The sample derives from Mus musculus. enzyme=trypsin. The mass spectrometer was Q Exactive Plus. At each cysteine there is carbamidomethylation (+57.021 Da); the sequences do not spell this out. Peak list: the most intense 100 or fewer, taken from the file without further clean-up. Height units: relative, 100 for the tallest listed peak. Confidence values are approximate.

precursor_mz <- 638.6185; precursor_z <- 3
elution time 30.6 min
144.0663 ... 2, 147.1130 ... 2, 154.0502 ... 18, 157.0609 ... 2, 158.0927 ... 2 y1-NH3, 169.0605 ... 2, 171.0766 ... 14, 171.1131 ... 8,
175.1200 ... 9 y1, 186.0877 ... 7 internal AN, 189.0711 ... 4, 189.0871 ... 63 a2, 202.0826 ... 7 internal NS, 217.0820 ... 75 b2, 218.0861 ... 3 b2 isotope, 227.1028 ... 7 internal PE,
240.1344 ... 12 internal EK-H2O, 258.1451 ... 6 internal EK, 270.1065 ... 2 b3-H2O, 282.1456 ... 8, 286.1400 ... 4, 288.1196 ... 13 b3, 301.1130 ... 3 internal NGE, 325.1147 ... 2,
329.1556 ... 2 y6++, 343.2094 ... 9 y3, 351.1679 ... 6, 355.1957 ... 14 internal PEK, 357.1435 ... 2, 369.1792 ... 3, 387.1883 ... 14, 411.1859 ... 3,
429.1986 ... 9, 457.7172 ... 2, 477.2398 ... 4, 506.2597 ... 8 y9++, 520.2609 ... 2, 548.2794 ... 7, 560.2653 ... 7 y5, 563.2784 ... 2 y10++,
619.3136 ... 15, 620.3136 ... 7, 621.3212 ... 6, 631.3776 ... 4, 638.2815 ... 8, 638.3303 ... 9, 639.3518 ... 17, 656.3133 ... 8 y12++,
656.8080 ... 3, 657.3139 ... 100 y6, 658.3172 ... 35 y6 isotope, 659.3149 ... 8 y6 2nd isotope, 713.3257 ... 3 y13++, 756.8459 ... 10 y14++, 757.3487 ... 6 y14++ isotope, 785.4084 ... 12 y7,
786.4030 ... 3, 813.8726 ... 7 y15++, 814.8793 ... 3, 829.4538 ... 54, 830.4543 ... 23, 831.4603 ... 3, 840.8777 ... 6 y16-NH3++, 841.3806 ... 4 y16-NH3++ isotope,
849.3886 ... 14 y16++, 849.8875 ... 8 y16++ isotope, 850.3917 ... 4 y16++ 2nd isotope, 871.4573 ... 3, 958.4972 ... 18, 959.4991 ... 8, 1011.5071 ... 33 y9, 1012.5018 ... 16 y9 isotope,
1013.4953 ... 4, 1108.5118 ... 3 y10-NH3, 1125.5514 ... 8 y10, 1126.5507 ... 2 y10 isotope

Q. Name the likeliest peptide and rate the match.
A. SEANSNGENPEKPGCPAR [near certain, 99%]

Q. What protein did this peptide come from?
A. G protein-regulated inducer of neurite outgrowth 3 (Gprin3, Q8BWS5), residues 156 to 173.